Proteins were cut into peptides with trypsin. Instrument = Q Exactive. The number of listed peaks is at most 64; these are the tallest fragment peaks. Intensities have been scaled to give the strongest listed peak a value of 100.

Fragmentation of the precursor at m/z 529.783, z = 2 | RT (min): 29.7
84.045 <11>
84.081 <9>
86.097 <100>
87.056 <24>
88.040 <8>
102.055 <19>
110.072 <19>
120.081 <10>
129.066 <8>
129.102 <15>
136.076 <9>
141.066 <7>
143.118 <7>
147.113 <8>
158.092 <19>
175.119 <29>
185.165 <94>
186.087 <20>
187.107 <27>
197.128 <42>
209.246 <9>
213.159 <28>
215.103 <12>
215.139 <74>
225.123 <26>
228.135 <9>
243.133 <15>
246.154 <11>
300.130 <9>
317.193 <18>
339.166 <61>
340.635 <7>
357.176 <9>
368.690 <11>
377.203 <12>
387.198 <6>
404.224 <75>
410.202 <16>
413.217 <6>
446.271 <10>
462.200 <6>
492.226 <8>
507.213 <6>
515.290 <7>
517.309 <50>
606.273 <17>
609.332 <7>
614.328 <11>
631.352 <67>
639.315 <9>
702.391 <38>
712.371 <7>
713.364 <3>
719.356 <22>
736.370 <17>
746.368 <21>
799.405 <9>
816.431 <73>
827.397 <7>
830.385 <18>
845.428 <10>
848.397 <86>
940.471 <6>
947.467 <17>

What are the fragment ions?
175.119 [y1 +R] | 246.154 [y2 +A] | 317.193 [y3 +A] | 404.224 [y4 +S] | 517.309 [y5 +I] | 631.352 [y6 +N] | 702.391 [y7 +A] | 816.431 [y8 +N] | 243.133 [b2 +EL] | 357.176 [b3 +N] | 158.092 [y1-NH3] | 387.198 [y4-NH3] | 614.328 [y6-NH3] | 799.405 [y8-NH3] | 225.123 [b2-H2O] | 339.166 [b3-H2O] | 410.202 [b4-H2O] | 102.055 [a1] | 215.139 [a2] | 186.087 [NA internal] | 228.135 [LN internal] | 300.130 [NAN internal] | 413.217 [LNAN internal] | 84.045 [imm(E-H2O)] | 86.097 [imm(L/I)] | 87.056 [imm(N)]

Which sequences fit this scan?
  ELNANISAAR	0.99
Probably co-isolated: LVELNDTEK [z=2] - 147.113 [y1] | 213.159 [b2] | 377.203 [y3] | 492.226 [y4] | 606.273 [y5] | 719.356 [y6] | 848.397 [y7] | 947.467 [y8]